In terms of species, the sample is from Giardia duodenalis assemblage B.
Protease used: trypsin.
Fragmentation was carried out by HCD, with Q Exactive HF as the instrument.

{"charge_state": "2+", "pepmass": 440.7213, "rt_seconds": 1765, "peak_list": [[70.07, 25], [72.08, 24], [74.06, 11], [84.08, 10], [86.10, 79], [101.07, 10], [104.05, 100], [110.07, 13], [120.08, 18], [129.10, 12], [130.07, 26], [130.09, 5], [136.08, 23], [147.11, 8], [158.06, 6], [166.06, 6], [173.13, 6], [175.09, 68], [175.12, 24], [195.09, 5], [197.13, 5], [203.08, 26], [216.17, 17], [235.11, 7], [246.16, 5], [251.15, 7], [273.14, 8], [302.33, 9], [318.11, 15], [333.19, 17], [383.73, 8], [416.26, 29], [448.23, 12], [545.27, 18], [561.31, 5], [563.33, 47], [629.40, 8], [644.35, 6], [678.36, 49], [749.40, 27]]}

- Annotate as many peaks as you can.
  y(1) +R 175.12, y(2) +A 246.16, y(4) +GL 416.26, y(5) +F 563.33, y(6) +D 678.36, y(7) +A 749.40, b(2) +MA 203.08, b(3) +D 318.11, a(2) 175.09, imm L/I 86.10, imm M 104.05, imm F 120.08

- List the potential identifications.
  MADFGLAR (0.99)

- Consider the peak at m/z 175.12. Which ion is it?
  The peak at m/z 175.12 comes from y(1), that is, the last residue (R), charge 1+.

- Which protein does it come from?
  Mitogen-activated protein kinase (QR46_3126, A0A132NS91), residues 153 to 160.

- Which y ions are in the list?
  y1, y2, y4, y5, y6 and y7.

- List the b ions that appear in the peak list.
  b2 and b3.